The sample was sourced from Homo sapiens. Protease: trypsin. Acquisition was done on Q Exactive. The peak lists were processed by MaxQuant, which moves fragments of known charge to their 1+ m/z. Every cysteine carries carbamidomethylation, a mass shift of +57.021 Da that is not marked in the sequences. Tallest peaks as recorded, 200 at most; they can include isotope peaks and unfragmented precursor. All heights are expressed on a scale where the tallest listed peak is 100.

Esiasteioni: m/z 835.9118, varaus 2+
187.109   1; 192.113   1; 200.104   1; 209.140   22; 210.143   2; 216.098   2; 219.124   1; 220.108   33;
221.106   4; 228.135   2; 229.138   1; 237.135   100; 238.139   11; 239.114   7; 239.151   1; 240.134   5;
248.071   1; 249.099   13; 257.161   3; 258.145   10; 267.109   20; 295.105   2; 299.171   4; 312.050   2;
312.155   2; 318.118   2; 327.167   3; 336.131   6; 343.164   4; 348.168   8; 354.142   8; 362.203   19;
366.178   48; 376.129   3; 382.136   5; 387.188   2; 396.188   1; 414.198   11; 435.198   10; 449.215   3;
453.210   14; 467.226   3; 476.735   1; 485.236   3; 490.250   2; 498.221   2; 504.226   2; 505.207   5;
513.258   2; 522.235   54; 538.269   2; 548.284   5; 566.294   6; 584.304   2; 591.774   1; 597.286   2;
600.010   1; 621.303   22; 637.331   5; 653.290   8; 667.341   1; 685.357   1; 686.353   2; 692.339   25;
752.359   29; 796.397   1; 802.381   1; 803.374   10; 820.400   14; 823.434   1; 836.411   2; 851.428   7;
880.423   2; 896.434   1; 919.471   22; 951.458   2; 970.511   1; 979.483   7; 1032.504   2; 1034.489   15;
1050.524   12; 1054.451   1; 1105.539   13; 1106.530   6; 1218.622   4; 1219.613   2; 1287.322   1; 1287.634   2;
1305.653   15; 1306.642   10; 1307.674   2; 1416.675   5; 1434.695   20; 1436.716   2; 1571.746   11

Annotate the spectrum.
int QA 200.104, a2 209.140, a2 13C 210.143, int SQ 216.098, b2-H2O 219.124, int VQ 228.135, b2 237.135, b2 13C 238.139, int HE-CO 239.114, int CS 248.071, int HE-H2O 249.099, y2-H2O 257.161, y2-NH3 258.145, int HE 267.109, int VQA 299.171, int HES-H2O 336.131, int DVQ 343.164, b3-H2O 348.168, int HES 354.142, y3 362.203, b3 366.178, int CSQ 376.129, int SLAD 387.188, int ADVQ 414.198, b4-H2O 435.198, b4 453.210, int HESL 467.226, b9^2+ 490.250, y4-H2O 504.226, y4-NH3 505.207, y4 522.235, b5-H2O 548.284, b5 566.294, y5 621.303, b6 637.331, y6 692.339, b7 752.359, y7-H2O 802.381, y7-NH3 803.374, y7 820.400, a8 823.434, b8 851.428, y8 919.471, b9 979.483, b10-H2O 1032.504, y9 1034.489, b10 1050.524, y10 1105.539, y11 1218.622, y12-H2O 1287.634, y12 1305.653, y13-H2O 1416.675, y13 1434.695, y14 1571.746

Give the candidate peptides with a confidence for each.
1. VHESLADVQAVCSQK (99%)

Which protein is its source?
Ribonuclease pancreatic (RNASE1, P61823, Bos taurus), residues 73 to 87.